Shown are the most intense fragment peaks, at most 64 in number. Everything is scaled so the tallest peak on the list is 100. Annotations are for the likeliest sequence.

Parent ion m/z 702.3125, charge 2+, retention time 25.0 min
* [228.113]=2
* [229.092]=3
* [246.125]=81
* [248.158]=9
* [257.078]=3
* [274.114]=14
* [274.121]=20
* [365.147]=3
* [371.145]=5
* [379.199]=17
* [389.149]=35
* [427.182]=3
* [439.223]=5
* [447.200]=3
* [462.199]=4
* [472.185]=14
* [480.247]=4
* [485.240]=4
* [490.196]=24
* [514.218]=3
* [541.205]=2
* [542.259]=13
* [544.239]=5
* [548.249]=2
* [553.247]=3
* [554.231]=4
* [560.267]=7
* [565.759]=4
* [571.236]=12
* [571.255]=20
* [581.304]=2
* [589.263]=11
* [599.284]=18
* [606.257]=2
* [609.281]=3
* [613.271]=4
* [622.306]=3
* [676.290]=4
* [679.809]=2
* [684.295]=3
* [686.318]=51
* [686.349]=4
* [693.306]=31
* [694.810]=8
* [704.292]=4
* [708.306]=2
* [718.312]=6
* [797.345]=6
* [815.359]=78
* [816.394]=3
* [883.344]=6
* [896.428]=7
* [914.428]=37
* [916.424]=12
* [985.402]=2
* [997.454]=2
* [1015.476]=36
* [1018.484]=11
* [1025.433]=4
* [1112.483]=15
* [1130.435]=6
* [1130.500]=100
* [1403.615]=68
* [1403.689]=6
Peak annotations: 246.13 is a2 | 248.16 is y2 | 274.12 is b2 | 371.15 is b3-H2O | 379.20 is y3 | 389.15 is b3 | 462.20 is a4 | 472.19 is b4-H2O | 490.20 is b4 | 542.26 is y4 | 565.76 is y10 2+ | 571.26 is b5-H2O | 589.26 is b5 | 599.28 is y5 | 622.31 is y11 2+ | 686.32 is y6 | 693.31 is p-H2O 2+ | 718.31 is b6 | 797.35 is y7-H2O | 815.36 is y7 | 896.43 is y8-H2O | 914.43 is y8 | 997.45 is y9-H2O | 1015.48 is y9 | 1025.43 is b9 | 1112.48 is y10-H2O | 1130.50 is y10 | 1403.62 is p
Candidates, best first:
* C[Carbamidomethyl]IDTVESGYMTK (99%)
Molecular formula: C58H94N14O22S2; Calculated mass: 1402.6109 Da; Share of listed intensity explained: 81%; Cleavages seen: 10 of 11; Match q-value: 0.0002; Source protein: Isocitrate dehydrogenase [NADP] (CCNA_02607, A0A0H3C9I5)

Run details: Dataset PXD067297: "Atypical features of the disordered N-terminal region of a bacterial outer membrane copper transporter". The sample material stems from Caulobacter vibrioides NA1000. Sample conditions: strain: NA1000; medium: PYE. The protease used was trypsin. MS instrument: timsTOF Pro.